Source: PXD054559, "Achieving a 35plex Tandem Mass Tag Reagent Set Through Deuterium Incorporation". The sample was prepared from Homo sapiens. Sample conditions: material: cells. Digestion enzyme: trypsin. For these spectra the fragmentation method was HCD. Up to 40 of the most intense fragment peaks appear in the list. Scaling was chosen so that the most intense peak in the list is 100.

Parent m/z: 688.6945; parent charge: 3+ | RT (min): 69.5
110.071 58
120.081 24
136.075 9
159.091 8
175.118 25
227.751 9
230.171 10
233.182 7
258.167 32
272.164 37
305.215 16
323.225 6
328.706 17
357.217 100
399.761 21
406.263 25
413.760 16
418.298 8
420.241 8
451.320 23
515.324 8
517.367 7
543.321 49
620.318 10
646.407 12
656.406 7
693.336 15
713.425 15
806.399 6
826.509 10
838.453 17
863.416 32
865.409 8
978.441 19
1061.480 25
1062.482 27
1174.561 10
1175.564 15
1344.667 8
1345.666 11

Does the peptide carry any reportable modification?
Yes, this peptide carries a TMTpro tag on the N-terminus and oxidation on M7.

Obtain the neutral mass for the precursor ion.
2063.062 Da, from (m/z − 1.00728) × 3.

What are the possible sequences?
[TMTpro]-THLGLIM[Oxidation]DGWNSMIR
ID confidence: very high

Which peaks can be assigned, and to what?
175.12 -> y1, 620.32 -> y5, 806.40 -> y6, 863.42 -> y7, 978.44 -> y8, 406.26 -> b1, 543.32 -> b2, 272.16 -> b2²⁺, 656.41 -> b3, 328.71 -> b3²⁺, 713.43 -> b4, 357.22 -> b4²⁺, 826.51 -> b5, 413.76 -> b5²⁺, 1061.48 -> y9-CH4SO, 1174.56 -> y10-CH4SO, 1344.67 -> y12-CH4SO, 515.32 -> a2, 110.07 -> immonium H, 159.09 -> immonium W, 305.22 -> intact tag, 1062.48 -> y9-CH4SO isotope, 1345.67 -> y12-CH4SO isotope